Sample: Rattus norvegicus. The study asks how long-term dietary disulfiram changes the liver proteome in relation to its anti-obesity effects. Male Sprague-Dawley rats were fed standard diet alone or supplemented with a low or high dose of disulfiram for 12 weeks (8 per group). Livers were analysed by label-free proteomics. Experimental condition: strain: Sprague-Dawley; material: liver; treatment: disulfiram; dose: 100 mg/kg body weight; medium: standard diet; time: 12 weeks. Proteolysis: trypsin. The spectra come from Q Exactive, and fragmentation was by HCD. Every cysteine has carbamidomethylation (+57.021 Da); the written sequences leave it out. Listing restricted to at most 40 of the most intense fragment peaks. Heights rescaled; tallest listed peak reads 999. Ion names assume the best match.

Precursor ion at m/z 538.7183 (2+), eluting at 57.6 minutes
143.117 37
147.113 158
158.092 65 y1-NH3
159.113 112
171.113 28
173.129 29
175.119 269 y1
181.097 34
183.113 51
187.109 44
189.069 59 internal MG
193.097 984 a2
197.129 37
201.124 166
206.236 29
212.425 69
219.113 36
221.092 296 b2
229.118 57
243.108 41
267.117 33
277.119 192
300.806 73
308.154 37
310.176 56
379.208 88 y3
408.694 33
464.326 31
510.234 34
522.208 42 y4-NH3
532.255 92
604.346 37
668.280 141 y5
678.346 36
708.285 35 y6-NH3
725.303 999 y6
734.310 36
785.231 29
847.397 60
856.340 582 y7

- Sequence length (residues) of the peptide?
  It contains 9 residues.

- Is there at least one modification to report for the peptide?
  None.

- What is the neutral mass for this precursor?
  1075.422 Da, from (m/z − 1.00728) × 2.

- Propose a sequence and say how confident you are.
  GYMGECGFR
Posterior probability: 0.99
Competing matches: none

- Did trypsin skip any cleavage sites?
  The peptide contains none.